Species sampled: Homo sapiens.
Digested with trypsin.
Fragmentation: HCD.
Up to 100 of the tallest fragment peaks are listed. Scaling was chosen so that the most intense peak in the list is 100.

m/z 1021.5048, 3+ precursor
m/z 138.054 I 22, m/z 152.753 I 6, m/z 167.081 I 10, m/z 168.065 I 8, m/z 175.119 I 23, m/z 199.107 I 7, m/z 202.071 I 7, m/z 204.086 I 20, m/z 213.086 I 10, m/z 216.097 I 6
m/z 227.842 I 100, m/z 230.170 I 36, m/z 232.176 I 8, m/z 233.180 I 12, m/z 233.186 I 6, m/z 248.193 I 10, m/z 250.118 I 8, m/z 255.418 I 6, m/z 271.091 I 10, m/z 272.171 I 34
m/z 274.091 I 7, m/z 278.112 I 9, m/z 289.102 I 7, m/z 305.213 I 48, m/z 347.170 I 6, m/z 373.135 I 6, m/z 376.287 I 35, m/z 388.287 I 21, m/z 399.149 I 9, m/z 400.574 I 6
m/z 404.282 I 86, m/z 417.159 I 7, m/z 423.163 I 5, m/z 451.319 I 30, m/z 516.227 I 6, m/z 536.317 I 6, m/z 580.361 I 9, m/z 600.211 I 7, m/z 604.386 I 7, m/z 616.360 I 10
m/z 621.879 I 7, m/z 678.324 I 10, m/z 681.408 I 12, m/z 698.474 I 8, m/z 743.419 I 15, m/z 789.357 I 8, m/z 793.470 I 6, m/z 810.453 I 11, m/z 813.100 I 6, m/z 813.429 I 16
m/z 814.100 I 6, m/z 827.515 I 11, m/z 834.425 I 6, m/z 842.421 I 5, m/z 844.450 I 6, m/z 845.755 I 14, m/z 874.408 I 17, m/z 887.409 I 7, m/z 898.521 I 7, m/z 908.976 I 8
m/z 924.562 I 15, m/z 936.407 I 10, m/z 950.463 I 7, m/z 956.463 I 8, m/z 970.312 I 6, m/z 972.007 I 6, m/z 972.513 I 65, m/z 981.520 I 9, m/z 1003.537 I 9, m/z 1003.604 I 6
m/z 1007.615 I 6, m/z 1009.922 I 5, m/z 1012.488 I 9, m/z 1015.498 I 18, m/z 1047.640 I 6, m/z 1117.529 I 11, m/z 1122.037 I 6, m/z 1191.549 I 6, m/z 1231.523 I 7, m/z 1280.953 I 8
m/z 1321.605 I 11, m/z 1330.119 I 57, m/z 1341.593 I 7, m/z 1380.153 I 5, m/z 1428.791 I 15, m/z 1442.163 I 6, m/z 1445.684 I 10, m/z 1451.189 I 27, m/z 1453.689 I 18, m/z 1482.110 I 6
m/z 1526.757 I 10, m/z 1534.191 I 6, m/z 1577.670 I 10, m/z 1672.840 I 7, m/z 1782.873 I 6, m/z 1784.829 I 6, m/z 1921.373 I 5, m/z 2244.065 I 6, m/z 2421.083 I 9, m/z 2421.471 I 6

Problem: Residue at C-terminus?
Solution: Lysine, i.e. K.

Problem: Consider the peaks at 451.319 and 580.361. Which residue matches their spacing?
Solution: Taking the difference yields 129.042, in agreement with glutamate (E), residue mass 129.043.

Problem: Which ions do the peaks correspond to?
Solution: y1+ 451.32, y2+ 580.36, y3+ 681.41, y4+ 810.45, y5++ 621.88, y7++ 743.42, y9++ 844.45, y10++ 908.98, y17++ 1330.12, b1+ 404.28, b3+ 616.36, b7+ 1117.53, b11+ 1577.67, b15++ 1191.55, y17-NH3++ 1321.61, a1+ 376.29, precursor-H2O+++ 1015.50, internal EEN 373.14, internal PDEEE 600.21, tag ion 305.21

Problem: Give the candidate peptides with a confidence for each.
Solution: [TMTpro]-VPDEEENEESDNEK[TMTpro]ETEK[TMTpro] (prob. 0.99)

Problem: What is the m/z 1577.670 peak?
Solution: For m/z 1577.670, the assignment is b11+: the first 11 residues (VPDEEENEESD), charge 1+.

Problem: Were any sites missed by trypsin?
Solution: 1 missed, following K14.

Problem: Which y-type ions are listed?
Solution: y1, y2, y3, y4, y5, y7, y9, y10 and y17.